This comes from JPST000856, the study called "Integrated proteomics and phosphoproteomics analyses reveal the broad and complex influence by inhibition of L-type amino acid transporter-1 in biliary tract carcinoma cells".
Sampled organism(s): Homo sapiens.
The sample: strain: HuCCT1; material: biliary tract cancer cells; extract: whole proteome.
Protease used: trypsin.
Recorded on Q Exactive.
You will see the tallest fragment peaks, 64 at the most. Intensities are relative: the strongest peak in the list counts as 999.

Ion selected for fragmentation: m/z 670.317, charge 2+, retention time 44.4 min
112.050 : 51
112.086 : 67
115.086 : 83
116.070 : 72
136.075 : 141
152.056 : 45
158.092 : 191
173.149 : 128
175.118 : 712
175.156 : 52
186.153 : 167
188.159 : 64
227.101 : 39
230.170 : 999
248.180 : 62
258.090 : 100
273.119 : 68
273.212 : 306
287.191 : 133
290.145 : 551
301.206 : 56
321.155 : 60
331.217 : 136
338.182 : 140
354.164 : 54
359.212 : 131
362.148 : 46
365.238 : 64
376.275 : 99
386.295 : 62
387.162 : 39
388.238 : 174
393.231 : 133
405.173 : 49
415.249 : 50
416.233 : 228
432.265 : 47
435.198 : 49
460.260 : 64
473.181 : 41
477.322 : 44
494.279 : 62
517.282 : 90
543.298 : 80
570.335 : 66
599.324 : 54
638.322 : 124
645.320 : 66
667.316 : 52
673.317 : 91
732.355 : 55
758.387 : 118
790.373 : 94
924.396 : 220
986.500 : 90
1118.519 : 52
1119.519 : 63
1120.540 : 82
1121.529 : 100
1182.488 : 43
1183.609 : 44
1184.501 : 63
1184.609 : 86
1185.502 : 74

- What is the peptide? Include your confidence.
  [TMT6plex]-GQ[Deamidated]PC[Carbamidomethyl]SQNYR
Probability correct: 99%

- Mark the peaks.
  112.086 immonium R-NH3, 136.075 immonium Y, 158.092 y1-NH3+, 175.118 y1+, 230.170 whole tag, 287.191 b1+, 321.155 y2-NH3+, 338.182 y2+, 388.238 a2+, 405.173 y6-H2O++, 416.233 b2+, 435.198 y3-NH3+, 473.181 int(PC[Carbamidomethyl]SQ), 645.320 a4+, 667.316 y5+, 673.317 b4+, 924.396 y7+

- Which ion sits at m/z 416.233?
  The annotation at m/z 416.233 is b2+, which stands for the first 2 residues (GQ), charge 1+.

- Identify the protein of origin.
  Inorganic pyrophosphatase 2, mitochondrial (PPA2, Q9H2U2), residues 41 to 49.

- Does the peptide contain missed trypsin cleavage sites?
  None.

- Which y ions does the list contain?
  y1, y2, y5 and y7.